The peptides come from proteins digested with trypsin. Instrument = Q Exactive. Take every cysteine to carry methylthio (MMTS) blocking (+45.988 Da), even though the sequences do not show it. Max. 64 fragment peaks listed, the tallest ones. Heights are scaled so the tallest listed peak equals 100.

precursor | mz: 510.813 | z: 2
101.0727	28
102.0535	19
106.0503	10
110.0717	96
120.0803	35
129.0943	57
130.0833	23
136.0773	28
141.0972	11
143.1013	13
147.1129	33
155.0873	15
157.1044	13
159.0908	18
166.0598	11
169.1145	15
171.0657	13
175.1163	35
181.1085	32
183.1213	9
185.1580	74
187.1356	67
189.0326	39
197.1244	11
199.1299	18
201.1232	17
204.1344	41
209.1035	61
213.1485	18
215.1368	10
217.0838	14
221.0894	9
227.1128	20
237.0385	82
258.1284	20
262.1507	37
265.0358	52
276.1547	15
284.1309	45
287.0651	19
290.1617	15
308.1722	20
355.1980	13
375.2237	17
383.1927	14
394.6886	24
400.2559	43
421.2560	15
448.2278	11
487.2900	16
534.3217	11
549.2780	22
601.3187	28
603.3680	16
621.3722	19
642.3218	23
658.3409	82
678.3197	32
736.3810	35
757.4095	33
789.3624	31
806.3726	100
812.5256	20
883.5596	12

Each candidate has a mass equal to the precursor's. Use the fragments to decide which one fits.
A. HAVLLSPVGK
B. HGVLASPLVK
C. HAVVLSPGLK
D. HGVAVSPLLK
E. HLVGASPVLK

A, that is, HAVLLSPVGK. For the b and y ions, the match counts are 10 for A, 2 for B, 5 for C, 3 for D and 2 for E.

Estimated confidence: 0.99
Identified fragments: 110.0717 [imm. H]; 147.1129 [y1]; 181.1085 [a2]; 204.1344 [y2]; 209.1035 [b2]; 290.1617 [b3-H2O]; 308.1722 [b3]; 400.2559 [y4]; 421.2560 [b4]; 487.2900 [y5]; 603.3680 [b6-H2O]; 621.3722 [b6]; 812.5256 [y8]; 883.5596 [y9]
Likely interfering peptide: DCVGPEVEK/2 at m/z 511.22, with 276.1547 [y2]; 375.2237 [y3]; 601.3187 [y5]; 658.3409 [y6]; 757.4095 [y7]